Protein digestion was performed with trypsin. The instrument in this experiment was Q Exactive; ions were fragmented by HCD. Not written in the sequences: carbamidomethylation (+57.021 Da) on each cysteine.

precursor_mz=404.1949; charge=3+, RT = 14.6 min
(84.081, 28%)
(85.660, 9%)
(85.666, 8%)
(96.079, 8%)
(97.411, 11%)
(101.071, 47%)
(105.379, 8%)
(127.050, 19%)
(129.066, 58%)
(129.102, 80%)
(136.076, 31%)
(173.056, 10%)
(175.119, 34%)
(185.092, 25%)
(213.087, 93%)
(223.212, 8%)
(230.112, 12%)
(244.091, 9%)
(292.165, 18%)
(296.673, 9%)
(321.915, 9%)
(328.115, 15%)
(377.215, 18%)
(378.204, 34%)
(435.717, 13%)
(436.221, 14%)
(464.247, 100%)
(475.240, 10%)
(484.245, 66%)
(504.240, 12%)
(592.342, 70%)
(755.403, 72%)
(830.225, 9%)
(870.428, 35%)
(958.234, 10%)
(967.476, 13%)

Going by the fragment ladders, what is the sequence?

The precursor's neutral mass is 1209.563 Da, given m/z 404.1949 and charge 3+.

Stepping through the y ions from the C-terminus, beginning from water plus a proton (19.018):
y1 175.119: +156.101 = R
y3 377.215: +202.096 = a gap, perhaps A + M, or T + T
y4 464.247: +87.032 = S
y5 592.342: +128.095 = K
y6 755.403: +163.061 = Y
y7 870.428: +115.025 = D
y8 967.476: +97.048 = P
Remainder from the last y ion to MH+: 243.09 = a gap, perhaps D + Q, or E + N, or G + W

b series, read from the N-terminus, starting from a proton (1.007):
b? 129.066: +128.059 = a gap, perhaps Q, or A + G
b? 244.091: +115.025 = D

Sequence with mass gaps: [128.059]DPDYKS[202.096]R.

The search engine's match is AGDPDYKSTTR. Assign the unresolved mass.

128.059 = AG (calculated 128.059)
202.096 = TT (calculated 202.095)
Whole peptide: calculated 1209.563 Da, measured 1209.563.

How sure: 0.99
Assigned peaks: immonium K-NH3 (84.081), a2 (101.071), b2 (129.066), immonium Y (136.076), internal GD (173.056), y1 (175.119), internal DP-CO (185.092), internal DP (213.087), b3 (244.091), internal YK (292.165), y5++ (296.673), internal DPD (328.115), y3 (377.215), y6++ (378.204), y7++ (435.717), y7++ isotope (436.221), y4 (464.247), y8-H2O++ (475.240), y8++ (484.245), y5 (592.342), y6 (755.403), y7 (870.428), y8 (967.476)